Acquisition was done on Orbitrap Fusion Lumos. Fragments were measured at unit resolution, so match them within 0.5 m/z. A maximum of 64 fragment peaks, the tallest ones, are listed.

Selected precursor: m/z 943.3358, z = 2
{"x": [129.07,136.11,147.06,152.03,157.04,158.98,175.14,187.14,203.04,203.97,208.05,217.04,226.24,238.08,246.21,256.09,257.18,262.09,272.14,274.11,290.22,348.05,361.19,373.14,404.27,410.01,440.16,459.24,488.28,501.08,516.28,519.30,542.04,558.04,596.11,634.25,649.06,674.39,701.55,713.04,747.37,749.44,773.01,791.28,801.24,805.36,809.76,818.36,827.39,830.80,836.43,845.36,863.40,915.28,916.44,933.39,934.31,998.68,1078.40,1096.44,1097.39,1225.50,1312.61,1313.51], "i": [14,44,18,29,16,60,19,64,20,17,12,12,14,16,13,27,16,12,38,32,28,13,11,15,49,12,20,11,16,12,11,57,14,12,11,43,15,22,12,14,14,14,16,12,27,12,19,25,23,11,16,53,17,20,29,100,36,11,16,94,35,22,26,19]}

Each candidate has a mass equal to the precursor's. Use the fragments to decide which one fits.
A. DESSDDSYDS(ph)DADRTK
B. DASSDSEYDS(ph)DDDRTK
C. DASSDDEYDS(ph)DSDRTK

DASSDSEYDS(ph)DDDRTK (B).

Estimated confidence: 98%
Identified fragments: 147.06 is y1 | 404.27 is y3 | 519.30 is y4 | 634.25 is y5 | 749.44 is y6 | 916.44 is y7 | 516.28 is y8^2 | 187.14 is b2 | 274.11 is b3 | 361.19 is b4 | 129.07 is y1-H2O | 818.36 is y7-H3PO4 | 933.39 is y8-H3PO4 | 1096.44 is y9-H3PO4 | 1225.50 is y10-H3PO4 | 1312.61 is y11-H3PO4 | 256.09 is b3-H2O | 158.98 is a2 | 246.21 is a3 | 136.11 is Imm-Y | 1097.39 is y9-H3PO4+i | 1313.51 is y11-H3PO4+i